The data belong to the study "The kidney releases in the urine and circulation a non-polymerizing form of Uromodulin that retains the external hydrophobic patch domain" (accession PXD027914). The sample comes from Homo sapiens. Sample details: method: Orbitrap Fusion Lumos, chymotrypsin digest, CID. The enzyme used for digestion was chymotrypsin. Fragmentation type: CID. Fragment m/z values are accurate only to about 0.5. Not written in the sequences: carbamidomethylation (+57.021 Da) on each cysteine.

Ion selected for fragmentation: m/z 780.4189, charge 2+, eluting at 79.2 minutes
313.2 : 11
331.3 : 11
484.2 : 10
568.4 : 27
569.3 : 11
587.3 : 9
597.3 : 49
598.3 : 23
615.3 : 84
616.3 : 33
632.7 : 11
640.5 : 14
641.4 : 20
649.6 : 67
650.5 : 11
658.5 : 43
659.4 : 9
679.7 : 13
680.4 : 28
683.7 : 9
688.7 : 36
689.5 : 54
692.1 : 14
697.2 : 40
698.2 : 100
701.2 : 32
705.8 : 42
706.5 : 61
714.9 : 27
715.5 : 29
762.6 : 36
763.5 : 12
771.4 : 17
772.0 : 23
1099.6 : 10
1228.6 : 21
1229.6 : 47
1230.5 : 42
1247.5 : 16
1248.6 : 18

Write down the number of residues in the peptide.
Number of residues: 15.

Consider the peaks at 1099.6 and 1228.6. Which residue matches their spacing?
Gap: 129.0 | Match: glutamate (E) | Residue mass: 129.0

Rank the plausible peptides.
1) LGAGENTKTNLESIL | 0.98

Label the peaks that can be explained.
1099.6 is b11, 1228.6 is b12, 658.5 is b13²⁺, 714.9 is b14²⁺ or y14-H2O²⁺